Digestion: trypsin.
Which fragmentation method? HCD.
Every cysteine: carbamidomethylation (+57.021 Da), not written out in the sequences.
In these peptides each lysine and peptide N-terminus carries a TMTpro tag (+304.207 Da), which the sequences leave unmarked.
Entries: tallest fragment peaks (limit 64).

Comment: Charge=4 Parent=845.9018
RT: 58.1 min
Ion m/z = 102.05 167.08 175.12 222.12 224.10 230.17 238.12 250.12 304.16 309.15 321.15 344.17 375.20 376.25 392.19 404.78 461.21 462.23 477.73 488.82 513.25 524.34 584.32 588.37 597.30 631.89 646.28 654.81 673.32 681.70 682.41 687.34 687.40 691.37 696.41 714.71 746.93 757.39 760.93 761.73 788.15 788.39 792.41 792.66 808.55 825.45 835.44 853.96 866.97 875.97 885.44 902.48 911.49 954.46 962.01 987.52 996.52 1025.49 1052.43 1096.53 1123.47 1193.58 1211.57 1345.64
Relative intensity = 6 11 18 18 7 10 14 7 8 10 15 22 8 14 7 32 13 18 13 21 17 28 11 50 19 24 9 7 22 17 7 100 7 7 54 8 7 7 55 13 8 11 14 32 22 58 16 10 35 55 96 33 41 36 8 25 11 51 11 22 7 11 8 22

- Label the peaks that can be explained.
    175.12 y1 +R
  304.16 y2 +E
  375.20 y3 +A
  462.23 y4 +S
  687.34 y6 +PQ
  344.17 y6^2
  788.39 y7 +T
  885.44 y8 +P
  1052.43 y9 +S[+79.9663]
  1123.47 y10 +A
  646.28 y12^2 +PA
  376.25 b1 +A
  808.55 b2 +K
  404.78 b2^2
  488.82 b4^2 +PA
  524.34 b5^2 +A
  588.37 b6^2 +Q
  631.89 b7^2 +S
  696.41 b8^2 +E
  760.93 b9^2 +E
  825.45 b10^2 +E
  875.97 b11^2 +T
  911.49 b12^2 +A
  962.01 b13^2 +T
  954.46 y9-98
  477.73 y9-98^2
  1025.49 y10-98
  513.25 y10-98^2
  1096.53 y11-98
  1193.58 y12-98
  597.30 y12-98^2
  687.40 b8-18^2
  866.97 b11-18^2
  902.48 b12-18^2
  996.52 b14-98^2
  102.05 imm(E)

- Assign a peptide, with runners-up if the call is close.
  AKPAAQSEEETATS[+79.9663]PAAS[+79.9663]PTPQSAER (prob. 95%)

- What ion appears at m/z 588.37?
  The peak at m/z 588.37 is assigned to b6^2, which represents the first 6 residues (AKPAAQ), charge 2+.

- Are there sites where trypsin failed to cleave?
  None.

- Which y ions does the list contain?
  y1, y2, y3, y4, y6, y7, y8, y9, y10 and y12.